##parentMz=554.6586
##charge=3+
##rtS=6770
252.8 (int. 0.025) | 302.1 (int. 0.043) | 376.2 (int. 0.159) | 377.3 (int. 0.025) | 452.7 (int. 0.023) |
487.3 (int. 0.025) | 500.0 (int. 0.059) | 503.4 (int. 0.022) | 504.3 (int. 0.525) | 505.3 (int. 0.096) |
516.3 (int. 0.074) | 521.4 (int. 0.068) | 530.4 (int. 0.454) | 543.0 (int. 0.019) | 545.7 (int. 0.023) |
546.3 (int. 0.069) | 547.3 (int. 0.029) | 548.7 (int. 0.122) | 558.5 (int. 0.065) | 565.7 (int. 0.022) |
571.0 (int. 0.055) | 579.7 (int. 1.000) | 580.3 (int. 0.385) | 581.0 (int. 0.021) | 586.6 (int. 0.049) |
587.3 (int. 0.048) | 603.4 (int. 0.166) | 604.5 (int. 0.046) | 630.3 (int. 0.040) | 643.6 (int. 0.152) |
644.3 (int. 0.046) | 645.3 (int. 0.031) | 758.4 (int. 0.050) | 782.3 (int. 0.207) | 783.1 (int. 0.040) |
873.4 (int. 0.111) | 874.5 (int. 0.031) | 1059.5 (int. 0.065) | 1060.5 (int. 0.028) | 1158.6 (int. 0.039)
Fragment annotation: y1 +K[TMT6plex] at 376.2; y2 +Q at 504.3; y2²⁺ at 252.8; y3 +V at 603.4; y5²⁺ +DW at 452.7; b4 at 630.3; b5 +Q at 758.4; b6 +D at 873.4; b7 +W at 1059.5; b7²⁺ at 530.4; b8 +V at 1158.6; b8²⁺ at 579.7; b9²⁺ +Q at 643.6; y2-NH3 at 487.3; b7-H2O²⁺ at 521.4; prec-H2O³⁺ at 548.7; y1 iso1 at 377.3; y2 iso1 at 505.3; y3 iso1 at 604.5; b6 iso1 at 874.5; b7 iso1 at 1060.5
Top hit: [TMT6plex]-VTSIQDWVQK[TMT6plex]
Reliability: almost certain, 99%
Competing matches: none close
Molecular formula: C70[13C]8H126N16[15N]2O21
Mass error: -0.9 ppm
Intensity explained: 71%
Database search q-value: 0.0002
Source protein: Haptoglobin (HP, P00738)

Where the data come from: The sample comes from Homo sapiens. Digested with trypsin. The fragmentation method was CID, and the measurements were made on Orbitrap Fusion. Fragment m/z values are accurate only to about 0.5.